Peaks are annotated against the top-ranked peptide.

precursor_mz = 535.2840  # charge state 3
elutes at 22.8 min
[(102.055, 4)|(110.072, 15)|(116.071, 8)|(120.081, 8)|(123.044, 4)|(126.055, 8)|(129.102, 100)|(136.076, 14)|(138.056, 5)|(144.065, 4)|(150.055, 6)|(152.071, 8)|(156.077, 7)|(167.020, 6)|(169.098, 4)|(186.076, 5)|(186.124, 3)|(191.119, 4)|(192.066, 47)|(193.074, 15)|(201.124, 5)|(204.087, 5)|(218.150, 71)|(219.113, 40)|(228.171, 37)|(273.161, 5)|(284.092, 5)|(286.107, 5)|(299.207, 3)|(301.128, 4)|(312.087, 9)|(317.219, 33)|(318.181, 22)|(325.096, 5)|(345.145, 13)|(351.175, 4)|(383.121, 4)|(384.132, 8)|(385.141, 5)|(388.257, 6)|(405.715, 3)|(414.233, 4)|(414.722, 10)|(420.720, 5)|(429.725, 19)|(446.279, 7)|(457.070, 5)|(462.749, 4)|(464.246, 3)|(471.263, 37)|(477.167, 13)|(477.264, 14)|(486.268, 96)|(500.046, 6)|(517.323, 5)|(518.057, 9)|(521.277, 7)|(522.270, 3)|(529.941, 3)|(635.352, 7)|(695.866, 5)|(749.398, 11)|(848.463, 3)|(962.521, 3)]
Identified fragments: 318.181 [y5^2], 110.072 [imm H], 136.076 [imm Y], 749.398 [y6], 635.352 [y5], 695.866 [y11^2], 351.175 [b3], 962.521 [y8], 848.463 [y7], 464.246 [y11^3], 522.270 [y4], 186.124 [a2]
Match: VNHYKNVNLRPYS, highly likely, 90%
PTMs: none; Formula: C72H110N22O20; Error: +2.2 ppm; Backbone bonds with an ion: 7 of 12; Protein match: Allergen Cr-PI (LOC103514781, A0A1S4EI64); Protein positions: 558-570; Precursor neutral mass: 1602.830 Da

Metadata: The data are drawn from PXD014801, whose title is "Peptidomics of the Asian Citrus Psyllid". This sample is of Diaphorina citri origin. Digestion: none; peptides measured without protease treatment. Data acquired on Orbitrap Fusion Lumos.